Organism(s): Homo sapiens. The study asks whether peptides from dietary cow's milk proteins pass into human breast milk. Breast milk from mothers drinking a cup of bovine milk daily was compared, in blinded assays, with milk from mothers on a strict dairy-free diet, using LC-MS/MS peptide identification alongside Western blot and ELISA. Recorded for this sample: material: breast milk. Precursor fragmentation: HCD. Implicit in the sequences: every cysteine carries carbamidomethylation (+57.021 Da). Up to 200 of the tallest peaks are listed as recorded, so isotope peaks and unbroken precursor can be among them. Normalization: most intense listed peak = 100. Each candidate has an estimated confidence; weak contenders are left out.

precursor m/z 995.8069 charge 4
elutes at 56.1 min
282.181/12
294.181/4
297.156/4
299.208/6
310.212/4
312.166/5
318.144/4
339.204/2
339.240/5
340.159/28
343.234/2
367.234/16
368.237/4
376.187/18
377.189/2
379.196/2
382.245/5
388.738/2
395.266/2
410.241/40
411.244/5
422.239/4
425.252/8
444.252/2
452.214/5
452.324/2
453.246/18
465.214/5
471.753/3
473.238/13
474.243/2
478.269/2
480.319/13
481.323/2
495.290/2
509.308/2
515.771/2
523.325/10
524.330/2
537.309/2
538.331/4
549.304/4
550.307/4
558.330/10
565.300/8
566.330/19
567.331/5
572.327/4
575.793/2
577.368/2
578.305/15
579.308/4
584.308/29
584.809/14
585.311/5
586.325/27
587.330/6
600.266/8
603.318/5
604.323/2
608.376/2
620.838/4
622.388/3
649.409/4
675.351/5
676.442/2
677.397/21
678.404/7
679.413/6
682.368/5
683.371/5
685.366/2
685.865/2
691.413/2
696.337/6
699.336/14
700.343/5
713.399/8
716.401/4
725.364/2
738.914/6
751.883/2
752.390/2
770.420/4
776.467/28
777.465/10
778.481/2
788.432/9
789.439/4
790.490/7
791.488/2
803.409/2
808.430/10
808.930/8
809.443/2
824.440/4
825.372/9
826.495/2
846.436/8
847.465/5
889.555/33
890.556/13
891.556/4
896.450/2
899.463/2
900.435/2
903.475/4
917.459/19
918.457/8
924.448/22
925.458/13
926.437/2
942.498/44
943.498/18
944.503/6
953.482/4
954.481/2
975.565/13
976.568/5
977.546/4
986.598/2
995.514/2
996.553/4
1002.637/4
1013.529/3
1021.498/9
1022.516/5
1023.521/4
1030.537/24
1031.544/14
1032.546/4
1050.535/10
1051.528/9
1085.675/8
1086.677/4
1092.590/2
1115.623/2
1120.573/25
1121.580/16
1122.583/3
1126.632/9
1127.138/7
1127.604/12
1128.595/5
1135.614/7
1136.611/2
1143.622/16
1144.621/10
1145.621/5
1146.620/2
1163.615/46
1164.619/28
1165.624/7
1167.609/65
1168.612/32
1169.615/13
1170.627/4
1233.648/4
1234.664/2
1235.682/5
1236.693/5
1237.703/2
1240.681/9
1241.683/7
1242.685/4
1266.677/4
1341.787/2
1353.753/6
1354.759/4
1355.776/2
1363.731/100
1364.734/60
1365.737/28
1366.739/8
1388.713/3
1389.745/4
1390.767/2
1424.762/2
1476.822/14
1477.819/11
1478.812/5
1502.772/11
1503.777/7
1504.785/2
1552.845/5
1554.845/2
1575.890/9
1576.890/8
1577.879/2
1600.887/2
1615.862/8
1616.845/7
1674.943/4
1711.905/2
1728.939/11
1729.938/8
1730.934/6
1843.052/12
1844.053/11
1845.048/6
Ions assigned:
  343.234 y3
  603.318 y5
  716.401 y6
  942.498 y8
  471.753 y8++
  1167.609 y10
  584.308 y10++
  1266.677 y11
  1363.731 y12
  682.368 y12++
  1476.822 y13
  738.914 y13++
  1575.890 y14
  1674.943 y15
  1843.052 y17
  1126.632 y21++
  376.187 b3
  473.238 b4
  586.325 b5
  683.371 b6
  846.436 b7
  903.475 b8
  1050.535 b9
  1163.615 b10
  1388.713 b12
  1502.772 b13
  1615.862 b14
  1728.939 b15
  575.793 y10-NH3++
  977.546 y18-NH3++
  1711.905 b15-NH3
  558.330 a5
  1135.614 a10
  282.181 int. PLA
  294.181 int. PVP
  297.156 int. AQP
  310.212 int. VLP
  318.144 int. PYG
  339.204 int. LPQ
  367.234 int. PAVV
  395.266 int. LPLA
  410.241 int. PLAQ
  422.239 int. PVPQ
  452.214 int. PQPE
  453.246 int. LPQN
  465.214 int. PYGF
  480.319 int. PAVVL
  565.300 int. PQPEI
  566.330 int. PQNIL
  577.368 int. PAVVLP
  675.351 int. PIPYGF
  696.337 int. PQPEIM
  699.336 int. PEIMEV
  368.237 int. PAVV 13C
  377.189 b3 13C
  411.244 int. PLAQ 13C
  474.243 b4 13C
  481.323 int. PAVVL 13C
  567.331 int. PQNIL 13C
  584.809 y10++ 13C
  585.311 y10++ 13C2
  587.330 b5 13C
  604.323 y5 13C
  700.343 int. PEIMEV 13C
  943.498 y8 13C
  944.503 y8 13C2
  1127.138 y21++ 13C
  1136.611 a10 13C
  1164.619 b10 13C
  1165.624 b10 13C2
  1168.612 y10 13C
  1169.615 y10 13C2
  1170.627 y10 13C3
  1364.734 y12 13C
  1365.737 y12 13C2
  1366.739 y12 13C3
  1477.819 y13 13C
  1478.812 y13 13C2
  1503.777 b13 13C
  1504.785 b13 13C2
  1576.890 y14 13C
  1729.938 b15 13C
  1730.934 b15 13C2
  1844.053 y17 13C
  1845.048 y17 13C2
Putative peptide: FVEPIPYGFLPQNILPLAQPAVVLPVPQPEIMEVPK
Match probability: 0.99
Modified residues: none | Calculated mass: 3979.1937 Da | Explained intensity: 59% | Bond coverage: 23 of 35 | Organism: Homo sapiens | Measured neutral mass: 3979.198 Da